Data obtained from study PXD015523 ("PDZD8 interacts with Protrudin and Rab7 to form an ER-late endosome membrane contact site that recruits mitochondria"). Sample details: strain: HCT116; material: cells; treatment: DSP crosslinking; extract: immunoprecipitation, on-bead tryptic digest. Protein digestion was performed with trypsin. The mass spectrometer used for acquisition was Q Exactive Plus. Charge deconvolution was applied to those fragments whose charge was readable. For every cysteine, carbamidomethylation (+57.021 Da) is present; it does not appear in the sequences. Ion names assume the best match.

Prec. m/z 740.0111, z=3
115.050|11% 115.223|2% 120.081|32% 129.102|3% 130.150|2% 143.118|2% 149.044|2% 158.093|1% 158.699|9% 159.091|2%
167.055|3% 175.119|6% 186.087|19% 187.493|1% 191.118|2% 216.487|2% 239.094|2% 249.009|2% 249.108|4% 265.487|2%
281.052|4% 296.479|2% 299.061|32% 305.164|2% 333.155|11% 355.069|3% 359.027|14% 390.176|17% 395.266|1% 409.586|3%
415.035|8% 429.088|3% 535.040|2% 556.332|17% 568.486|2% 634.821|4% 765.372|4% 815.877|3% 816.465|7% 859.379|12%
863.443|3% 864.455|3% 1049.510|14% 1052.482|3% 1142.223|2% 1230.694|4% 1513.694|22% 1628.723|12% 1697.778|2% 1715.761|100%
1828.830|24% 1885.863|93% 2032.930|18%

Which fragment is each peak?
115.050 = b1+ | 120.081 = imm(F) | 158.093 = a2+ | 175.119 = y1+ | 186.087 = b2+ | 305.164 = a3+ | 333.155 = b3+ | 390.176 = b4+ | 556.332 = y4+ | 1049.510 = y9+ | 1052.482 = y19++ | 1513.694 = y13+ | 1628.723 = y14+ | 1715.761 = y15+ | 1828.830 = y16+ | 1885.863 = y17+ | 2032.930 = y18+

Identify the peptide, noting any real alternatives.
[+43.0058]-AAFGISDSYVDGSSFDPQRR
Confidence: 0.90
Other contenders: n/a

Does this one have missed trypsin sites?
Yes: after R19 (1 in all).

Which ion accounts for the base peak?
The signal at m/z 1715.761 corresponds to y15+, namely the last 15 residues (SDSYVDGSSFDPQRR), charge 1+.

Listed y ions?
y1, y4, y9, y13, y14, y15, y16, y17, y18 and y19.

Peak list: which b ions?
b1, b2, b3 and b4.